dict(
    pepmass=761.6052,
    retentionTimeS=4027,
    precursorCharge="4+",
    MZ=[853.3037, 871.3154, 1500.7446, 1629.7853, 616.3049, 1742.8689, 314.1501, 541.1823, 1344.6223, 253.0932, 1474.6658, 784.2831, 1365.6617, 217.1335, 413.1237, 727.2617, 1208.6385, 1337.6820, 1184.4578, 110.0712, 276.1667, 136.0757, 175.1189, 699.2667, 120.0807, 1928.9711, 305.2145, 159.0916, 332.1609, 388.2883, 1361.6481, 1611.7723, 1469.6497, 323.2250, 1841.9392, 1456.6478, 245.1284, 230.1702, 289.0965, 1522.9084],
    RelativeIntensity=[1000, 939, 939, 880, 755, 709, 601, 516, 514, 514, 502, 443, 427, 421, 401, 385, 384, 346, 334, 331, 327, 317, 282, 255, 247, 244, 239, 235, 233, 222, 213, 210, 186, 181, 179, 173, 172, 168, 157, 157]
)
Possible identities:
1) DHC[+57.0215]QWGSPFSVIEYEC[+57.0215]K[+304.2071]PNETR - near certain, 98%
Modifications: carbamidomethylation on C3, carbamidomethylation on C16 and a TMTpro tag on K17
Elemental formula: C126[13C]7H196N34[15N]2O42S2
Calculated monoisotopic mass: 3042.3925 Da
Precursor error: -0.3 ppm
Bond coverage: 16 of 21
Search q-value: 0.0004
Interpreted peaks: 853.30 [b_7-H2O] | 871.32 [b_7] | 1500.74 [y_9] | 1629.79 [y_10] | 616.30 [y_5] | 1742.87 [y_11] | 314.15 [SPF-H2O internal] | 541.18 [b_4] | 253.09 [b_2] | 784.28 [b_6] | 217.13 [PF-CO internal] | 413.12 [b_3] | 727.26 [b_5] | 1208.64 [y_7] | 1337.68 [y_8] | 1184.46 [b_10-H2O] | 110.07 [H immonium] | 276.17 [y_2] | 136.08 [Y immonium] | 175.12 [y_1] | 699.27 [a_5] | 120.08 [F immonium] | 1928.97 [y_13] | 305.21 [whole tag] | 159.09 [W immonium] | 332.16 [SPF internal] | 1611.77 [y_10-H2O] | 1841.94 [y_12] | 245.13 [PF internal] | 289.10 [C[+57.0215]Q internal]

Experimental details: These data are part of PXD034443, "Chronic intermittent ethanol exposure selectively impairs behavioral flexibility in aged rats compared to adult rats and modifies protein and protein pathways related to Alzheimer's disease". Sampled organism(s): Rattus norvegicus. Sample conditions: material: hippocampus; time: young adult (8 weeks old at start); tmt mix: ethanol gavage and water gavage rats; fraction: 18. Protease used: trypsin. Source instrument: Q Exactive HF.